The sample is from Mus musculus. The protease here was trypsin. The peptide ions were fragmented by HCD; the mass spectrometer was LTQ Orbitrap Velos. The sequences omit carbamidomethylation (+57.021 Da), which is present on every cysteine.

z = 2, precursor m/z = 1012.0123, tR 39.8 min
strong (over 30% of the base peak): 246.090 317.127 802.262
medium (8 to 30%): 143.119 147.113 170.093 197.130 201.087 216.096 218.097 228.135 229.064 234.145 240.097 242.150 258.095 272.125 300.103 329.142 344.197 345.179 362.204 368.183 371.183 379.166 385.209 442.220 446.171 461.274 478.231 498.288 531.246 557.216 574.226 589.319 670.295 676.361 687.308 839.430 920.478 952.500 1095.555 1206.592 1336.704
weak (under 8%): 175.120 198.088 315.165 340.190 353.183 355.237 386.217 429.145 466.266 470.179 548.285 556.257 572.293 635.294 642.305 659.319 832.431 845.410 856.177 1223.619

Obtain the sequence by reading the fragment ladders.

The precursor at m/z 1012.0123, charge 2+, has a neutral mass of 2022.010 Da.

For the y series, read from the C-terminus and start from water plus a proton (19.018):
y1 147.113: +128.095 = K
y2 234.145: +87.032 = S
y3 362.204: +128.059 = Q
y4 461.274: +99.070 = V
y6 676.361: +215.087 = a gap consistent with N + T, or Q + S
y7 839.430: +163.069 = Y
y8 952.500: +113.070 = L/I
y9 1095.555: +143.055 = E(+14.02)
y10 1223.619: +128.064 = Q
y11 1336.704: +113.085 = L/I
Intact peptide (MH+) less the final y ion: 686.31 = an unresolved gap

The b series goes from the N-terminus, and its starting value is a proton (1.007):
b2 246.090: +245.083 = a gap consistent with M + N
b3 317.127: +71.037 = A
b4 446.171: +129.044 = E
b5 574.226: +128.055 = Q
b6 687.308: +113.082 = L/I

From these steps alone: {245.083}AEQLLQE[Methyl]LY{215.087}VQSK. Leu and Ile weigh the same, so both are written L.

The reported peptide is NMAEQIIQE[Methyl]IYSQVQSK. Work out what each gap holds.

The gap of 245.083 is NM, calculated 245.083.
The gap of 215.087 is SQ, calculated 215.091.
The whole peptide comes to 2022.009 Da, against 2022.010 measured.

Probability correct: 0.90
Annotated peaks: y1 = 147.11, int. SQ-18 = 198.09, int. AE = 201.09, int. SQ = 216.10, a2 = 218.10, int. QV = 228.14, b2-17 = 229.06, y2 = 234.15, int. QI = 242.15, b2 = 246.09, int. QE[Methyl] = 272.13, b3-17 = 300.10, int. SQV = 315.17, b3 = 317.13, int. AEQ = 329.14, y3-18 = 344.20, y3-17 = 345.18, y3 = 362.20, int. IQE[Methyl] = 385.21, b4-17 = 429.15, b4 = 446.17, y4 = 461.27, int. YSQV = 478.23, int. IIQE[Methyl] = 498.29, y9^2 = 548.29, y5-17 = 572.29, b5 = 574.23, a6 = 659.32, b6-17 = 670.30, y6 = 676.36, b6 = 687.31, y7 = 839.43, y8 = 952.50, y9 = 1095.56, y10-17 = 1206.59, y10 = 1223.62, y11 = 1336.70